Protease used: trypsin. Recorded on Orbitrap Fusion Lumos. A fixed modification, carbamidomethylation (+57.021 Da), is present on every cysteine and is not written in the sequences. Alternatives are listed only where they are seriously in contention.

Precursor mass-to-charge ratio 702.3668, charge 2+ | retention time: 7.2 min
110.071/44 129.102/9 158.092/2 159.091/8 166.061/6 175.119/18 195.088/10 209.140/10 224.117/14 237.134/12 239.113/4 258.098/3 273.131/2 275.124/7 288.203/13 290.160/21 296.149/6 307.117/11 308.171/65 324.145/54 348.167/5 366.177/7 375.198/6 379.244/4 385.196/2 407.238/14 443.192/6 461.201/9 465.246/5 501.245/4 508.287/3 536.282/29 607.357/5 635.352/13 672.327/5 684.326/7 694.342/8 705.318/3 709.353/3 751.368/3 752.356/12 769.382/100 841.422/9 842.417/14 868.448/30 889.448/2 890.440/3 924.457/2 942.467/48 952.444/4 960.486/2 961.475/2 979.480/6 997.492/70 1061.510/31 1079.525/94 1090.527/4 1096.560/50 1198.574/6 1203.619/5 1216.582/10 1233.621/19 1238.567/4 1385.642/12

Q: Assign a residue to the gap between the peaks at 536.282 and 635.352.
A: The spacing of 99.070 matches valine (V), whose residue mass is 99.068.

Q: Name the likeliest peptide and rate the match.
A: GIHVEVPPAEAER 99%

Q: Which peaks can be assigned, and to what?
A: 175.119: y1 +R, 375.198: y3 +AE, 672.327: y6 +PAE, 769.382: y7 +P, 385.196: y7++, 868.448: y8 +V, 997.492: y9 +E, 1096.560: y10 +V, 1233.621: y11 +H, 308.171: b3 +GIH, 407.238: b4 +V, 536.282: b5 +E, 635.352: b6 +V, 158.092: y1-NH3, 751.368: y7-H2O, 752.356: y7-NH3, 979.480: y9-H2O, 1079.525: y10-NH3, 290.160: b3-H2O, 379.244: a4, 508.287: a5, 607.357: a6, 209.140: internal HV-CO, 237.134: internal HV, 348.167: internal HVE-H2O, 366.177: internal HVE, 465.246: internal HVEV, 110.071: imm. H

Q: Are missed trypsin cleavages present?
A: No missed cleavages.